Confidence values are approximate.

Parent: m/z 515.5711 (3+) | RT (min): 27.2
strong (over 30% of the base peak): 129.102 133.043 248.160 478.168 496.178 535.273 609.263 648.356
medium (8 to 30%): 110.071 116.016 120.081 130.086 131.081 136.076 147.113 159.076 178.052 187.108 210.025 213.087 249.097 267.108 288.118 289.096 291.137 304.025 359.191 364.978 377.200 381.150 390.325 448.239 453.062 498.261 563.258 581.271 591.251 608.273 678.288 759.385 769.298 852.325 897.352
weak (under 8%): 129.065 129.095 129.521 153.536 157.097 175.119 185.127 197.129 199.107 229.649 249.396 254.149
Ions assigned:
535.273 y5
478.168 b4-H2O
648.356 y6
129.102 y1-H2O
496.178 b4
609.263 b5
248.160 y2
133.043 imm C(cam)
448.239 y4
759.385 y7-NH3
769.298 b6
897.352 b7
249.097 b2-H2O
267.108 b2
591.251 b5-H2O
359.191 y3-H2O
581.271 a5
159.076 internal SA
147.113 y1
288.118 internal SAE
130.086 y1-NH3
110.071 imm H
381.150 b3
289.096 internal C(cam)Q
131.081 internal SA-CO
377.200 y3
Leading candidate: EHNDLC(cam)QLSAETK
Confidence in the match: 99%
Modified residues: carbamidomethylation on C6 | Chemical formula: C62H101N19O25S | Theoretical neutral mass: 1543.6937 Da | Precursor error: -1.4 ppm | Backbone bonds with an ion: 11 of 12 | From protein: Coilin (COIL, Q8RWK8) | Protein positions: 242-254 | Measured neutral mass: 1543.691 Da | Order not fixed by the main ion series: E1-H2

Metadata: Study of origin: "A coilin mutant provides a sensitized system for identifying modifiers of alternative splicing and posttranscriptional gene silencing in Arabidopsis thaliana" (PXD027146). The analysed material came from Arabidopsis thaliana. Sample conditions: strain: Col-0; material: seedlings; time: 2 weeks old. Proteolysis: trypsin. Instrument: Q Exactive; fragmentation: HCD.